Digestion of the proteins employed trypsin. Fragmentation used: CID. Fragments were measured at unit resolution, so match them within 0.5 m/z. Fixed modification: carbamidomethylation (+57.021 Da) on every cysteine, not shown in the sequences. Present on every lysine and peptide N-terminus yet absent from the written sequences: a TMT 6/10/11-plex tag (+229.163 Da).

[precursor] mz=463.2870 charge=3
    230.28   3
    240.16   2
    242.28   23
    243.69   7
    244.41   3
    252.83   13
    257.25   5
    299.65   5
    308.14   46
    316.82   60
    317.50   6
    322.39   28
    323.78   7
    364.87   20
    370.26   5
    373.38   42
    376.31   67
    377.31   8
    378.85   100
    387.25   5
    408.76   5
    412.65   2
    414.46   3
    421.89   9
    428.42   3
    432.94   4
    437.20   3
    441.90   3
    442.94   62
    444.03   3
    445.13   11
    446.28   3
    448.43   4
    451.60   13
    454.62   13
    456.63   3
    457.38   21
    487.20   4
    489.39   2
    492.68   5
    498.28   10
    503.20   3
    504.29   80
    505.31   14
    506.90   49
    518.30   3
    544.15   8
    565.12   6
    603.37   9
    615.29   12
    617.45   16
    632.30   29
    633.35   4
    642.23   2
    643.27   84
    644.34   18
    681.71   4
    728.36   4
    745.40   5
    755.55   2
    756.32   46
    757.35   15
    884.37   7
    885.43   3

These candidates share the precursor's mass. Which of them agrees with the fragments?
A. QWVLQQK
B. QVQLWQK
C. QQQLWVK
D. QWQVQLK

A.

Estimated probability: 98%
Explained peaks:
| m/z | ion |
|---|---|
| 252.83 | y2^2 |
| 316.82 | y3^2 |
| 373.38 | y4^2 |
| 376.31 | y1 |
| 377.31 | y1 M+1 |
| 378.85 | b4^2 |
| 442.94 | b5^2 |
| 457.38 | p-18^3 |
| 487.20 | y2-17 |
| 504.29 | y2 |
| 505.31 | y2 M+1 |
| 506.90 | b6^2 |
| 544.15 | b2 |
| 615.29 | a3 or y3-17 |
| 632.30 | y3 |
| 633.35 | y3 M+1 |
| 643.27 | b3 |
| 644.34 | b3 M+1 |
| 745.40 | y4 |
| 756.32 | b4 |
| 757.35 | b4 M+1 |
| 884.37 | b5 |
| 885.43 | b5 M+1 |